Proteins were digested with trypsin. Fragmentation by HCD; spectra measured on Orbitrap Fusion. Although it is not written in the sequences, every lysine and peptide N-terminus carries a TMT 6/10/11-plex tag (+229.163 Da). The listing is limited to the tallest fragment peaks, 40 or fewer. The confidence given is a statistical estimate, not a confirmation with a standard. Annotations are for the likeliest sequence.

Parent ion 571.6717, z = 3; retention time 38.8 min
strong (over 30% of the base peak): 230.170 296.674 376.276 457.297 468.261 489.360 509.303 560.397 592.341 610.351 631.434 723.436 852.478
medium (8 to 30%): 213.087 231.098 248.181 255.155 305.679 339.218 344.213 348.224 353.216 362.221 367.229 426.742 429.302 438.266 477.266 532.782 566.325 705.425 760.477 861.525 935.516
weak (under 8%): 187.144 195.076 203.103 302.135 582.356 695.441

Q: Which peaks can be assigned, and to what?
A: 376.276 (y1), 489.360 (y2), 560.397 (y3), 631.434 (y4), 760.477 (y5), 861.525 (y6), 367.229 (b1), 438.266 (b2), 509.303 (b3), 255.155 (b3^2), 610.351 (b4), 305.679 (b4^2), 723.436 (b5), 362.221 (b5^2), 852.478 (b6), 426.742 (b6^2), 477.266 (b7^2), 592.341 (b4-H2O), 296.674 (b4-H2O^2), 705.425 (b5-H2O), 353.216 (b5-H2O^2), 935.516 (b7-H2O), 468.261 (b7-H2O^2), 532.782 (b8-H2O^2), 582.356 (a4), 695.441 (a5), 203.103 (internal ET-CO), 213.087 (internal ET-H2O), 231.098 (internal ET), 302.135 (internal TEA), 230.170 (intact tag)

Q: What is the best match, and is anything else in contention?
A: HAATIETEAALK
Confidence: very strong, 99%
Competing matches: none found

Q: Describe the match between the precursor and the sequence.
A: m/z (calc) = 571.6698; error = +3.4 ppm.

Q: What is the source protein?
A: Protein brunelleschi (brun, Q9VIL0), residues 437 to 448.

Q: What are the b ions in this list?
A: b1, b2, b3, b4, b5, b6 and b7.